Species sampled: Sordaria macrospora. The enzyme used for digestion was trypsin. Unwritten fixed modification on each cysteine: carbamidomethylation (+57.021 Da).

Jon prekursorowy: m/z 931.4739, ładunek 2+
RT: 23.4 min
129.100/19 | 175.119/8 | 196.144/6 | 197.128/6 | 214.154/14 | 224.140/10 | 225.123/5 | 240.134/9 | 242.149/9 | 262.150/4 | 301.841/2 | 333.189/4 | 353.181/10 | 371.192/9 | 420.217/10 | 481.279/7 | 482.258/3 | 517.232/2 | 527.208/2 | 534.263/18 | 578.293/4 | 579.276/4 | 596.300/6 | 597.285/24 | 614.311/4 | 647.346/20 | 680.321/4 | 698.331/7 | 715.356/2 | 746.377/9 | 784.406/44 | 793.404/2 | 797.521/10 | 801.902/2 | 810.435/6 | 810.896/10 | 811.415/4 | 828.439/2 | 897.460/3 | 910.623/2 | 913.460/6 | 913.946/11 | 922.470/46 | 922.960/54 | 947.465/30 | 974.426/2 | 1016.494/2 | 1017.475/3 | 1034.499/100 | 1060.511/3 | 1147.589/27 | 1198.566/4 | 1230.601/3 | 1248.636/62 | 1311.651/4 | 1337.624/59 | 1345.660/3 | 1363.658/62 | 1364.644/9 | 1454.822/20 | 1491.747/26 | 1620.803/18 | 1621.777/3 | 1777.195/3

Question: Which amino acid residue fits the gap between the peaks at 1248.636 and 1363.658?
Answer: The separation is 115.022, consistent with aspartate (D) at residue mass 115.027.

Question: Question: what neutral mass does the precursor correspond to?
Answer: 1860.933 Da. Working: subtract the proton mass 1.00728 from the m/z, then multiply by 2.

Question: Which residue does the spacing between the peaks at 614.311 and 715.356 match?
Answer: Delta = 101.045; match: threonine (T) (residue mass 101.048).

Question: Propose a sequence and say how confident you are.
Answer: QLEKDTISYHLNSASR
Match probability: 0.99

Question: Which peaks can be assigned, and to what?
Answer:
  175.119 y1
  214.154 a2
  224.140 b2-H2O
  225.123 b2-NH3
  242.149 b2
  262.150 y2
  333.189 y3
  353.181 b3-H2O
  371.192 b3
  420.217 y4
  481.279 b4-H2O
  482.258 b4-NH3
  517.232 y5-NH3
  534.263 y5
  596.300 b5-H2O
  597.285 b5-NH3
  614.311 b5
  647.346 y6
  698.331 b6-NH3
  715.356 b6
  746.377 y13++
  784.406 y7
  801.902 y14-H2O++
  810.435 b7-H2O
  810.896 y14++
  811.415 b7-NH3
  828.439 b7
  897.460 b8-H2O
  922.470 prec-H2O++
  922.960 prec-NH3++
  947.465 y8
  1016.494 y9-H2O
  1017.475 y9-NH3
  1034.499 y9
  1060.511 b9-H2O
  1147.589 y10
  1198.566 b10-NH3
  1230.601 y11-H2O
  1248.636 y11
  1311.651 b11-NH3
  1345.660 y12-H2O
  1363.658 y12
  1491.747 y13
  1620.803 y14

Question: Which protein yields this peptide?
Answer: Presequence protease, mitochondrial (SMACR_03974, A0A8S9A2H5), residues 613 to 628.

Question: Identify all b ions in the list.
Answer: b2, b3, b5, b6 and b7.